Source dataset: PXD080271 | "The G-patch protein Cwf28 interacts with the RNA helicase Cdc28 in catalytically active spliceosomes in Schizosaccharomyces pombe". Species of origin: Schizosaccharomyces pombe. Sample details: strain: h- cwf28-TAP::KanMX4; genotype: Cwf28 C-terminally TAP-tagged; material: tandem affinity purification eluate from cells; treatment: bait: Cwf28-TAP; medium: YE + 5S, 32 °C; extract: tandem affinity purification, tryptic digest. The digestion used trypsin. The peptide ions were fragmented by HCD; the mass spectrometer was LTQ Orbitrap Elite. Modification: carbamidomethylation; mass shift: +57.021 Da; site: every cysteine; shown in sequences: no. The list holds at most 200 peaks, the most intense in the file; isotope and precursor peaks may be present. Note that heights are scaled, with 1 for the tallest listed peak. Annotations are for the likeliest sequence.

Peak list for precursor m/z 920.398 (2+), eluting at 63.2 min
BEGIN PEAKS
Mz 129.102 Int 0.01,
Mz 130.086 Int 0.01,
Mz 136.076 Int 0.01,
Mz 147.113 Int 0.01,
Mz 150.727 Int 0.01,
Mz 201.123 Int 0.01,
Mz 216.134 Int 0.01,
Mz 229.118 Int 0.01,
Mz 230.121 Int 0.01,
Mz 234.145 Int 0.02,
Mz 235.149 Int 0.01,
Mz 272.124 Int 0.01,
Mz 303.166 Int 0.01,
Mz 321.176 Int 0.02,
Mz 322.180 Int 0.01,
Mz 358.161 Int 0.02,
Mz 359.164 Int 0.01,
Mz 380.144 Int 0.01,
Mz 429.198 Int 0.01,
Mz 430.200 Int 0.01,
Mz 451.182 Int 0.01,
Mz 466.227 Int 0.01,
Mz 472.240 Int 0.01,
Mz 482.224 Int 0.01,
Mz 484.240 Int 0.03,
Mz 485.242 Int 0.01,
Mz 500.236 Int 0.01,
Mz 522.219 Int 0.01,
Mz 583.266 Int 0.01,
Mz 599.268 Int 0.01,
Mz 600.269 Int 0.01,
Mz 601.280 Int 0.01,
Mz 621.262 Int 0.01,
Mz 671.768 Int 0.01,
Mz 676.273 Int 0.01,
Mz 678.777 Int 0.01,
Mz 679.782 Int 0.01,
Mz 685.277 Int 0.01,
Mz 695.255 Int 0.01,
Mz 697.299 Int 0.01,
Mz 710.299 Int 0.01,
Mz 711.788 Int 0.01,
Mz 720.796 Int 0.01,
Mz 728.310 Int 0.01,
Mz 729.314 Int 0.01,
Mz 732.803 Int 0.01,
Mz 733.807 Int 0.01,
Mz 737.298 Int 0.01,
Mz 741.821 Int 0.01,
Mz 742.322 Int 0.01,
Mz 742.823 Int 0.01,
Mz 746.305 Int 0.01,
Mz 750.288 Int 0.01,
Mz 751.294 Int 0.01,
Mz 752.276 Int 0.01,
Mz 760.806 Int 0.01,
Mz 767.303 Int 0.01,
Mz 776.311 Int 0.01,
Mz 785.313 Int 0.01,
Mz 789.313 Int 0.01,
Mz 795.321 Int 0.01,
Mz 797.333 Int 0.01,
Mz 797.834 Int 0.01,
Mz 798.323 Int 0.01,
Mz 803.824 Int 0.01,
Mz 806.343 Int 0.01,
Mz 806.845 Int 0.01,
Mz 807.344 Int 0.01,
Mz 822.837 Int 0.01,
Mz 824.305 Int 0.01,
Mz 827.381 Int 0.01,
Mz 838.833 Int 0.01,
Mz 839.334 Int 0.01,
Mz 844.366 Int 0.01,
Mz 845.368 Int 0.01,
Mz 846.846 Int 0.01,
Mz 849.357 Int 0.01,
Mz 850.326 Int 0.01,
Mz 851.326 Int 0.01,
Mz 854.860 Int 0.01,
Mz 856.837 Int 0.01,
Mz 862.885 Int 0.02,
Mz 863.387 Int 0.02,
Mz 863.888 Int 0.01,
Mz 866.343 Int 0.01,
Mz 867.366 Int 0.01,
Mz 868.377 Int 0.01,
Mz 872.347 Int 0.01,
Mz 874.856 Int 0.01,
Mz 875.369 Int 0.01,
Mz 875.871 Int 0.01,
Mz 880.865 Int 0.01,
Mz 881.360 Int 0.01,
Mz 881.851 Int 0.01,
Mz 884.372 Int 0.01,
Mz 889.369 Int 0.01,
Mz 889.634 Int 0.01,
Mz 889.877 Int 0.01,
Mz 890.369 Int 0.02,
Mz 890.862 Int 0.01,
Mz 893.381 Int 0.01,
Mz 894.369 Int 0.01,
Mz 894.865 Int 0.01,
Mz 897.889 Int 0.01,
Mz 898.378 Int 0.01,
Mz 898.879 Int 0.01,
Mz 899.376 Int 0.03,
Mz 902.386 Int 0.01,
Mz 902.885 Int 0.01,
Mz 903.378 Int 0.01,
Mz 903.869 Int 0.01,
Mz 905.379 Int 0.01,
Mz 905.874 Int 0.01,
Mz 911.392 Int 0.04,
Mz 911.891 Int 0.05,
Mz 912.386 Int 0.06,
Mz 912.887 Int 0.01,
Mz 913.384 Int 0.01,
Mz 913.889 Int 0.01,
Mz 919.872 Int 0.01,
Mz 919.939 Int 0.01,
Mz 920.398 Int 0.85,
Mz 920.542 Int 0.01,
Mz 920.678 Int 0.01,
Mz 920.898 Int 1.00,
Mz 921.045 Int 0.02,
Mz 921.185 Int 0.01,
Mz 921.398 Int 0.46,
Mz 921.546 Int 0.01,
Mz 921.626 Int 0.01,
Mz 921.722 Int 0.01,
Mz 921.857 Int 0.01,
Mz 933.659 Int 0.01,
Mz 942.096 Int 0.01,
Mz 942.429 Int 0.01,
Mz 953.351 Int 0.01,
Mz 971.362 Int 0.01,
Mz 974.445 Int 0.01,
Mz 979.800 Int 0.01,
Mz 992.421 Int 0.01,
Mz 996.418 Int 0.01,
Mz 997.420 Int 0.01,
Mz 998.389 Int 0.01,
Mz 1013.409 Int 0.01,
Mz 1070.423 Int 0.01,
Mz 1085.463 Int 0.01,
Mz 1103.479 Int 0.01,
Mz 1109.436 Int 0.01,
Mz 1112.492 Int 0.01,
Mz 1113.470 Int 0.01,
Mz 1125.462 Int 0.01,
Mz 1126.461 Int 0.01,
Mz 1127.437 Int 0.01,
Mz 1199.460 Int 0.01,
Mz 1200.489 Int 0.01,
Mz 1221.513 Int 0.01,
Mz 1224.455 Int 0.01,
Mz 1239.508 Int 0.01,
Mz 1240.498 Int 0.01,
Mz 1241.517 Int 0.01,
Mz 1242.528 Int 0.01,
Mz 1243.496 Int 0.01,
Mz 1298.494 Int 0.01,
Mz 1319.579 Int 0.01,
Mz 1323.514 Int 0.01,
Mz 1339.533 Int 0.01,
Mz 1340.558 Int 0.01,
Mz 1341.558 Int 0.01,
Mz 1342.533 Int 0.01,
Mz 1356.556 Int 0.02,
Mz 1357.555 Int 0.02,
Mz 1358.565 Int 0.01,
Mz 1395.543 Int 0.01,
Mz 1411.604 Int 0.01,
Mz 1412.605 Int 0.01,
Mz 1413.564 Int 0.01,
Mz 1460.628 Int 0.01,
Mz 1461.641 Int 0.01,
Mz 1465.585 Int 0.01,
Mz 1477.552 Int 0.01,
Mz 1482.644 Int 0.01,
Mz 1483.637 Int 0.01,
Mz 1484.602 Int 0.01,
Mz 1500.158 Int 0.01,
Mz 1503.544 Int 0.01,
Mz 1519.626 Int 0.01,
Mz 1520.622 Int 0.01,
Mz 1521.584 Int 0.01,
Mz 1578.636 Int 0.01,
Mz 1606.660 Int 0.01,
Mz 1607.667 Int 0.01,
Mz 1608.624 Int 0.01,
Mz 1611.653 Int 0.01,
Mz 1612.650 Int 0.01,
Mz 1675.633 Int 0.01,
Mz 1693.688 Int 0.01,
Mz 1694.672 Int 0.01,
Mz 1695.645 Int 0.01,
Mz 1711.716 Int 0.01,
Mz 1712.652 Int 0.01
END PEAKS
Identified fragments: 147.113 y1+; 234.145 y2+; 321.176 y3+; 484.240 y4+; 599.268 y5+; 728.310 y6+; 827.381 y7+; 974.445 y8+; 1125.462 y9+; 1239.508 y10+; 1340.558 y11+; 1411.604 y12+; 1482.644 y13+; 741.821 y13++; 806.343 y14++; 862.885 y15++; 229.118 b2+; 358.161 b3+; 429.198 b4+; 500.236 b5+; 601.280 b6+; 866.343 b8+; 1013.409 b9+; 1112.492 b10+; 1241.517 b11+; 1356.556 b12+; 1519.626 b13+; 1606.660 b14+; 1693.688 b15+; 129.102 y1-H2O+; 130.086 y1-NH3+; 216.134 y2-H2O+; 303.166 y3-H2O+; 466.227 y4-H2O+; 710.299 y6-H2O+; 1221.513 y10-H2O+; 697.299 y12-H2O++; 797.333 y14-H2O++; 797.834 y14-NH3++; 482.224 b5-H2O+; 583.266 b6-H2O+; 1339.533 b12-NH3+; 201.123 a2+; 472.240 a5+; 911.392 precursor-H2O++; 911.891 precursor-NH3++; 920.398 precursor++; 272.124 int. EAA; 136.076 Y immonium; 230.121 b2+ iso1; 235.149 y2+ iso1; 322.180 y3+ iso1; 359.164 b3+ iso1; 430.200 b4+ iso1; 485.242 y4+ iso1; 600.269 y5+ iso1; 729.314 y6+ iso1; 742.322 y13++ iso1; 742.823 y13++ iso2; 806.845 y14++ iso1; 807.344 y14++ iso2; 863.387 y15++ iso1; 863.888 y15++ iso2; 912.386 precursor-NH3++ iso1; 912.887 precursor-NH3++ iso2; 913.384 precursor-NH3++ iso3; 920.898 precursor++ iso1; 921.398 precursor++ iso2; 1126.461 y9+ iso1; 1242.528 b11+ iso1; 1341.558 y11+ iso1; 1357.555 b12+ iso1; 1358.565 b12+ iso2; 1412.605 y12+ iso1; 1483.637 y13+ iso1; 1520.622 b13+ iso1; 1607.667 b14+ iso1
Candidate sequences: {"DLEAATNEFVEDYSSK plus a sodium ion in place of a proton (+21.982 Da), site not determined": "very likely, 90%"}
From protein: Pre-mRNA-splicing factor ATP-dependent RNA helicase-like protein cdc28 (cdc28, Q10752)